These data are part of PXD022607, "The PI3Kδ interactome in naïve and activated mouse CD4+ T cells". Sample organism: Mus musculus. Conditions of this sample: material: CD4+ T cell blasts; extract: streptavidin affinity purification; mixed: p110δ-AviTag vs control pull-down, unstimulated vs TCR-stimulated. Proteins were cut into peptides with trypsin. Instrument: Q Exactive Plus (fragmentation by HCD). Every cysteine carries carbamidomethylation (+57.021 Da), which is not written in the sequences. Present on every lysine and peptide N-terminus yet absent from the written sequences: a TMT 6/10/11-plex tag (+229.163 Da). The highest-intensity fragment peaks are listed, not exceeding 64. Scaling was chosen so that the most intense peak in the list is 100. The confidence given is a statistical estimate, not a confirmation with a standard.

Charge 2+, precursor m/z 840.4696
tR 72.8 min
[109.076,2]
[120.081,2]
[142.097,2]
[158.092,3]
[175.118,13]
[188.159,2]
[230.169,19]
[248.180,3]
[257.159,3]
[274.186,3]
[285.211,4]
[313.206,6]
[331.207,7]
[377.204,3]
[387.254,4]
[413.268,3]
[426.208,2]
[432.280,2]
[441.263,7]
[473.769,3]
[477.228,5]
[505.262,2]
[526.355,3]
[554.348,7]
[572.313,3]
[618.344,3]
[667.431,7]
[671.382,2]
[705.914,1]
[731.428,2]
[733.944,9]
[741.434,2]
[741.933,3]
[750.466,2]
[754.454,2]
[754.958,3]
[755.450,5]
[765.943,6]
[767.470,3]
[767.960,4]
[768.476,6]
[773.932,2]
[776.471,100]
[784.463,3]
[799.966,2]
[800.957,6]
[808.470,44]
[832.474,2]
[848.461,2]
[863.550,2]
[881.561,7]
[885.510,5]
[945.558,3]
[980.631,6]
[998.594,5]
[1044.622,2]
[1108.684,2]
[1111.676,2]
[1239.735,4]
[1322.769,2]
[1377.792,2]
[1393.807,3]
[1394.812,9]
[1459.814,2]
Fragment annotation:
parent-CH4SO++ 808.470
intact tag 230.169
y1 175.118
b6-CH4SO 881.561
b2-CH4SO 441.263
b3-CH4SO 554.348
b4-CH4SO 667.431
b7-CH4SO 980.631
b5-CH4SO 768.476
y8-CH4SO 885.510
y9-CH4SO 998.594
y11-CH4SO 1239.735
y7-CH4SO 784.463
y1-NH3 158.092
y2-NH3 257.159
b1 377.204
y2 274.186
b6 945.558
b3 618.344
y5-CH4SO 572.313
b2 505.262
y10-CH4SO 1111.676
y6-CH4SO 671.382
b5 832.474
b8-CH4SO 1108.684
b7 1044.622
y7 848.461
b4 731.428
Proposed sequence: M[Oxidation]QLLTLVQSM[Oxidation]VR (probable, 90%)
Modified residues: oxidation on M1 and oxidation on M10
Molecular formula: C69[13C]4H131N18[15N]O21S2
Calculated mass: 1678.9313 Da
Error: -4.0 ppm
Protein: GTPase IMAP family member 4 (Gimap4, Q99JY3)
Residues: 203-214
Protein's organism: Mus musculus
Neutral mass: 1678.925 Da